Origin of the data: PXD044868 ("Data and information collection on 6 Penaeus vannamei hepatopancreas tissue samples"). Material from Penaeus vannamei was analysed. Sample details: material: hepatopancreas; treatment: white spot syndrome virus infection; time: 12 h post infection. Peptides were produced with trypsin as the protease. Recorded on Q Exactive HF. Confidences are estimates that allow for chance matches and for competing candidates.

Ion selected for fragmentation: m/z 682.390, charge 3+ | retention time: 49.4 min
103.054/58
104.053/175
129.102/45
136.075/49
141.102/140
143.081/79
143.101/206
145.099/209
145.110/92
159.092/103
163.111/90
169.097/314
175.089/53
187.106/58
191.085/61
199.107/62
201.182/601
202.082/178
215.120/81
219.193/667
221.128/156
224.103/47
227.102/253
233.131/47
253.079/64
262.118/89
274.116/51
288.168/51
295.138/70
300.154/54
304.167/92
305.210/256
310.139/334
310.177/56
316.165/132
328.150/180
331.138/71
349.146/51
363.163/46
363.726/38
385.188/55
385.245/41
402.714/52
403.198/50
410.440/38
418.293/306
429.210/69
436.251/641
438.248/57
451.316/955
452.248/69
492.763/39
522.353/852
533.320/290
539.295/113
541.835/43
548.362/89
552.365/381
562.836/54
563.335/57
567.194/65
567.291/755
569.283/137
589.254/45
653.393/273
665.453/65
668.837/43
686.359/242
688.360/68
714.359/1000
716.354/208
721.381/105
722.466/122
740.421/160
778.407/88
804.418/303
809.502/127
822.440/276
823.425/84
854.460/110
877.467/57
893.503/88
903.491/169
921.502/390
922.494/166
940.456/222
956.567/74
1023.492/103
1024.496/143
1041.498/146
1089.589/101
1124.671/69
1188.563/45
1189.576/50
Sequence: [iTRAQ8plex]-IDMGTVPAFSGLTK[iTRAQ8plex], very strong
PTMs: an iTRAQ 8-plex tag on the N-terminus and an iTRAQ 8-plex tag on K14; Elemental formula: C78[13C]14H153N21[15N]2O26S; Matched intensity: 29%; Cleavages seen: 11 of 13; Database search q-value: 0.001; Organism: Penaeus vannamei
Ion assignments:
451.316	y1 +K[iTRAQ8plex]
552.365	y2 +T
665.453	y3 +L
722.466	y4 +G
809.502	y5 +S
956.567	y6 +F
1124.671	y8 +PA
562.836	y8++
418.293	b1 +[iTRAQ8plex]-I
533.320	b2 +D
721.381	b4 +MG
822.440	b5 +T
921.502	b6 +V
1089.589	b8 +PA
804.418	b5-H2O
903.491	b6-H2O
893.503	a6
316.165	PAF internal
363.163	AFSG internal
403.198	PAFS internal
104.053	M immonium
305.210	intact tag
563.335	y8++ 13C
Probably co-isolated: [iTRAQ8plex]-MMFPETFNSMAK[iTRAQ8plex] (3+), giving y2 522.353, b2 567.291, y3 653.393, b3 714.359, y4 740.421, b5 940.456, b6 1041.498, b7 1188.563